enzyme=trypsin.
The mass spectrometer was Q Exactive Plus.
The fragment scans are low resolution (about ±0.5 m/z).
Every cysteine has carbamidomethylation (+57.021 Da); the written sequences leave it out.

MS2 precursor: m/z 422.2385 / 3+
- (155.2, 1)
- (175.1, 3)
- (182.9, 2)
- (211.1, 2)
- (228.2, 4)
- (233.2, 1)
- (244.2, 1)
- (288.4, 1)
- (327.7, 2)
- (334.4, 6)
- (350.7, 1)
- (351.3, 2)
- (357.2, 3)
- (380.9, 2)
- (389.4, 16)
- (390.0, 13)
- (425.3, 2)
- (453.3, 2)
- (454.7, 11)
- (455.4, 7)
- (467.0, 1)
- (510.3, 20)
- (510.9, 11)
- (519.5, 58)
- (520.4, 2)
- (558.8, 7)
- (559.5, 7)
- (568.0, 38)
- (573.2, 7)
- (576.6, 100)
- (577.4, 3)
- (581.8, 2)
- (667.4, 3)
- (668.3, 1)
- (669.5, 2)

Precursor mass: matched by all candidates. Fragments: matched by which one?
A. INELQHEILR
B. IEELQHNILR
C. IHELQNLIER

Answer: A
Per candidate, the matched b and y ions number 9 for A, 3 for B and 2 for C.

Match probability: 99%
Assignments: 175.1 -> y1, 211.1 -> b2-NH3, 228.2 -> b2, 334.4 -> y5^2+, 357.2 -> b3, 389.4 -> y6-H2O^2+, 453.3 -> b4-NH3, 454.7 -> y7^2+, 510.3 -> y8-H2O^2+, 519.5 -> y8^2+, 576.6 -> y9^2+, 667.4 -> y5, 668.3 -> y5 13C